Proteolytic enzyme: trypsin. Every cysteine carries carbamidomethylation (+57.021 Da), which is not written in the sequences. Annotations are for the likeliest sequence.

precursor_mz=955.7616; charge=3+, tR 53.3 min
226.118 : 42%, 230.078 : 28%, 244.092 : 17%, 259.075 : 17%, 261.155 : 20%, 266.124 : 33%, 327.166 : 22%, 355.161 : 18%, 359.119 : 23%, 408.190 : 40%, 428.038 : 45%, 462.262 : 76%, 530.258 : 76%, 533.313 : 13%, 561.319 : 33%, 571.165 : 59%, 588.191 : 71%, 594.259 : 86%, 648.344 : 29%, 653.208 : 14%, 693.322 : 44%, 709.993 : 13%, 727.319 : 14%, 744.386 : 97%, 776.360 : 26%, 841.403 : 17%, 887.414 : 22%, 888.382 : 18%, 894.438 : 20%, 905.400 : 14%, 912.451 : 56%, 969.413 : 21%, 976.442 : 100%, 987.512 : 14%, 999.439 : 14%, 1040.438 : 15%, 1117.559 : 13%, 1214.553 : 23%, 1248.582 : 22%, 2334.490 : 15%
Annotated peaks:
y9-CH4SO: 976.442
y5: 594.259
y5-CH4SO: 530.258
b5: 588.191
b5-NH3: 571.165
y6: 693.322
y3: 408.190
internal-PVHQV: 561.319
internal-PVHQVS: 648.344
b2: 230.078
y7-CH4SO: 776.360
internal-DNE: 359.119
y8: 969.413
y2: 261.155
y9: 1040.438
y8-CH4SO: 905.400
Best match: DNDNEVPVHQVSYTNLAEM(ox)VGEM(ox)NK, strong
Mods: oxidation on M19 and oxidation on M23 | Chemical formula: C118H185N33O46S2 | Monoisotopic mass: 2864.2593 Da | Error: +1.3 ppm | Order not fixed by the main ion series: D1-N2, D3-E5, V6-L16, E18-M19, G21-E22, N24-K25